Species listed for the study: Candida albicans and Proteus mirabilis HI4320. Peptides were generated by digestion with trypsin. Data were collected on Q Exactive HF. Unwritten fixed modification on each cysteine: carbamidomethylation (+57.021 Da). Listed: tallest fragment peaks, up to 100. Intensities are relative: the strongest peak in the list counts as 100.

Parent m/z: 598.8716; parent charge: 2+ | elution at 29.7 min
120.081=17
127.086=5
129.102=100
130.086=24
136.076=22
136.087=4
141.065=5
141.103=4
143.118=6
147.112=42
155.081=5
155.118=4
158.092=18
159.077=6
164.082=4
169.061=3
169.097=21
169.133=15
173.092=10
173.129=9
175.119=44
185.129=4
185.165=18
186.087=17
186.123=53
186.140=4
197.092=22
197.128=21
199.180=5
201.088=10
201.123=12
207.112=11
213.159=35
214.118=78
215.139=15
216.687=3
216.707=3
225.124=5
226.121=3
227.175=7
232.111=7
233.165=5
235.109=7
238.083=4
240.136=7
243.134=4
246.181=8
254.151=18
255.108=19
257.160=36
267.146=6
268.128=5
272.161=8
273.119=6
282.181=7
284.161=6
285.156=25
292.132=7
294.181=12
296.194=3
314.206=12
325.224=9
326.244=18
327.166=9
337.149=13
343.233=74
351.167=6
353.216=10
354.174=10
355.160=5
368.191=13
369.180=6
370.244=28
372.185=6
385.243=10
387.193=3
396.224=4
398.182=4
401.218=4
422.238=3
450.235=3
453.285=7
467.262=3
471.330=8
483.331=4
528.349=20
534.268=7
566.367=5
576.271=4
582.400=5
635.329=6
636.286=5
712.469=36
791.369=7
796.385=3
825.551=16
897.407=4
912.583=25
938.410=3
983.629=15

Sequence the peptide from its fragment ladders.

Neutral mass 1195.729 Da (precursor m/z 598.8716, 2+).

Reading from the C-terminal end, the y series starts at water plus a proton (19.018):
y1 147.112: +128.094 = K
y2 246.181: +99.069 = V
y3 343.233: +97.052 = P
y4 471.330: +128.097 = K
y5 528.349: +57.019 = G
y7 712.469: +184.120 = a gap that may be A + L/I (this step gives no order)
y8 825.551: +113.082 = L/I
y9 912.583: +87.032 = S
y10 983.629: +71.046 = A
Going from the last y ion to the whole peptide (MH+): 213.11 = a gap that may be G + R, or N + V (this step gives no order)

b series | from N-terminus | start H+ (1.007):
b2 214.118: +213.111 = a gap that may be G + R, or N + V (this step gives no order)
b3 285.156: +71.038 = A
b4 372.185: +87.029 = S

Partial sequence: <213.111>ASL<184.120>GKPVK. L is written for L/I.

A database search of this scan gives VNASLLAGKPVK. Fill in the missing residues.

VN weighs 213.111, for the gap of 213.111.
LA weighs 184.121, for the gap of 184.120.
The whole peptide comes to 1195.729 Da, against 1195.729 measured.

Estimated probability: 99%
Fragment ions: 129.102 -> y1-18, 130.086 -> y1-17, 147.112 -> y1, 186.123 -> a2, 197.092 -> b2-17, 214.118 -> b2, 246.181 -> y2, 254.151 -> int ASL-18, 255.108 -> int NAS-18, 257.160 -> a3, 267.146 -> b3-18, 268.128 -> b3-17, 272.161 -> int ASL, 273.119 -> int NAS, 285.156 -> b3, 296.194 -> int SLL-18, 314.206 -> int SLL, 325.224 -> y3-18, 343.233 -> y3, 354.174 -> b4-18, 355.160 -> b4-17, 370.244 -> int LAGK, 372.185 -> b4, 385.243 -> int ASLL, 467.262 -> b5-18, 471.330 -> y4, 528.349 -> y5, 712.469 -> y7, 825.551 -> y8, 912.583 -> y9, 983.629 -> y10